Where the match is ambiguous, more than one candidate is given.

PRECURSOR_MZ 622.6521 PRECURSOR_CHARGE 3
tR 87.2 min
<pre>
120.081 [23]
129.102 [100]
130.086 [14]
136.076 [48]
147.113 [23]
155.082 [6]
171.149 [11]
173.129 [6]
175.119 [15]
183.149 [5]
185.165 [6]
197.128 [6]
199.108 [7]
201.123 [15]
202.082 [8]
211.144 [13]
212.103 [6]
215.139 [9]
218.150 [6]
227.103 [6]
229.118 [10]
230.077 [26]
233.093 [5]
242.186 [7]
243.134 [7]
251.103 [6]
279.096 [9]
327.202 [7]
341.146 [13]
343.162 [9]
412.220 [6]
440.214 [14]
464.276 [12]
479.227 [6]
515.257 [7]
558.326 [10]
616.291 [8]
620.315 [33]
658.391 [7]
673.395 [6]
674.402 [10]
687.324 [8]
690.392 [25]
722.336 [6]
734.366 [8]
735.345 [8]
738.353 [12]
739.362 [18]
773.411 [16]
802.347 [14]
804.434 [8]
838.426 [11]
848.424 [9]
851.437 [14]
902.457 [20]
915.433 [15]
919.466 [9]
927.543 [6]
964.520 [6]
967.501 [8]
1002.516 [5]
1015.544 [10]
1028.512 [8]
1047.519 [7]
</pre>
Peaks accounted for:
147.113 y1
218.150 y2
479.227 y4
616.291 y5
687.324 y6
802.347 y7
915.433 y8
1028.512 y9
734.366 y13^2
739.362 b6
838.426 b7
129.102 y1-H2O
130.086 y1-NH3
201.123 y2-NH3
738.353 y7-CH4SO
851.437 y8-CH4SO
964.520 y9-CH4SO
722.336 b6-NH3
243.134 a2
327.202 int(NVL)
341.146 int(PEN)
343.162 int(ENV)
440.214 int(PENV)
Shortlist:
1. (ac)-DLKPENVLLDAHM(ox)NAK (85%)
PTMs: acetylation on the N-terminus and oxidation on M13; Mass error: -0.4 ppm; Explained intensity: 43%; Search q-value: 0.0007; Stretches of unproven order: D1-K3, P4-N6, M13-N14

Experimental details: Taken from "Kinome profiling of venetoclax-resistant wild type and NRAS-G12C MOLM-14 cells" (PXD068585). The sample is from Homo sapiens. The study asks how acute myeloid leukemia cells become resistant to venetoclax and gilteritinib, with RAS pathway stimulation as the suspected cause. Kinome profiling by multiplexed kinase inhibitor bead enrichment compared MOLM-14 cells with wild type or G12C-mutant NRAS, either treatment-naive or venetoclax resistant. Recorded for this sample: strain: MOLM-14; material: cells; genotype: NRAS G12C; extract: multiplexed kinase inhibitor bead enrichment. Protein digestion was performed with trypsin. The spectra come from Q Exactive HF, and fragmentation was by HCD.